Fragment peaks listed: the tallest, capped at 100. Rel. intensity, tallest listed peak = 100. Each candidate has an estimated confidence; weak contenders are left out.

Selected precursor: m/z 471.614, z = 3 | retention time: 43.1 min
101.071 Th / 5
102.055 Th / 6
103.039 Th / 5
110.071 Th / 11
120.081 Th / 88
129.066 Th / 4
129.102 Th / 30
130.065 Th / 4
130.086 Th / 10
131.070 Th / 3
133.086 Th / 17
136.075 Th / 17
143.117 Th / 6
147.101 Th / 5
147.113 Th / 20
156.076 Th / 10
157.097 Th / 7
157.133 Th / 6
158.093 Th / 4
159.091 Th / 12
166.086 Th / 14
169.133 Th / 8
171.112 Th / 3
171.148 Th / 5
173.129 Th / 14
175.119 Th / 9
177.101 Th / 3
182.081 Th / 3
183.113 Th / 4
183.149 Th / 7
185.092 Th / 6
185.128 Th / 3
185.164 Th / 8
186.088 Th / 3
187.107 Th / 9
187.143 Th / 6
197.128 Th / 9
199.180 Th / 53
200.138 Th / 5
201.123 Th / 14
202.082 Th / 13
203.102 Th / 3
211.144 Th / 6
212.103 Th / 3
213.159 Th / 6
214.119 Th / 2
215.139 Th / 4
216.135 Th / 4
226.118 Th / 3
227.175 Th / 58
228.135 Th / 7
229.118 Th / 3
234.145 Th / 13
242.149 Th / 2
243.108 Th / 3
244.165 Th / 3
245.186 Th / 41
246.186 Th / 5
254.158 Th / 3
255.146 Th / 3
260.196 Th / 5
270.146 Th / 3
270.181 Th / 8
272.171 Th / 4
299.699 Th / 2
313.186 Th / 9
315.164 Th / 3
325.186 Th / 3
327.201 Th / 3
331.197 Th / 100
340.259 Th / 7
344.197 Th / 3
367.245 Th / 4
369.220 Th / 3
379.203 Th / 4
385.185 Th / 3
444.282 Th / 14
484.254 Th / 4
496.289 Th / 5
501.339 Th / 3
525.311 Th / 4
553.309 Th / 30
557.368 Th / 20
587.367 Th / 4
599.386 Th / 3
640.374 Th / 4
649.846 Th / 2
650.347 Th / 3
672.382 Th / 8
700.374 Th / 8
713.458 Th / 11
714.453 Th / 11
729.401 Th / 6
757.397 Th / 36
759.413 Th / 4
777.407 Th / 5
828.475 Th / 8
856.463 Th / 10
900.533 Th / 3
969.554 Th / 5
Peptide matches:
- RPLEGFGVLIPSK, firm
PTMs: none
Intensity explained: 61%
Cleavages seen: 11 of 12
Precursor neutral mass: 1411.820 Da
Assignments: 147.113 y1; 234.145 y2; 331.197 y3; 444.282 y4; 557.368 y5; 713.458 y7; 254.158 b2; 367.245 b3; 496.289 b4; 553.309 b5; 700.374 b6; 757.397 b7; 379.203 b7 2+; 856.463 b8; 969.554 b9; 129.102 y1-H2O; 130.086 y1-NH3; 216.135 y2-H2O; 313.186 y3-H2O; 157.097 y3-H2O 2+; 270.181 y5-H2O 2+; 175.119 b3-H2O 2+; 525.311 a5; 672.382 a6; 729.401 a7; 828.475 a8; 183.149 int PL-CO; 185.092 int PS; 185.164 int VL-CO; 199.180 int LI-CO; 211.144 int PL; 213.159 int VL; 227.175 int LI; 102.055 imm. E; 120.081 imm. F

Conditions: The sample under study is from Arabidopsis thaliana. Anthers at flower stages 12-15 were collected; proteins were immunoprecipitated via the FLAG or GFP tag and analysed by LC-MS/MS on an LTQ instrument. Experimental condition: material: anthers; time: flower stage 12-15; genotype: wild type; extract: anti-FLAG immunoprecipitation. For digestion, trypsin was used. Instrument: LTQ, HCD.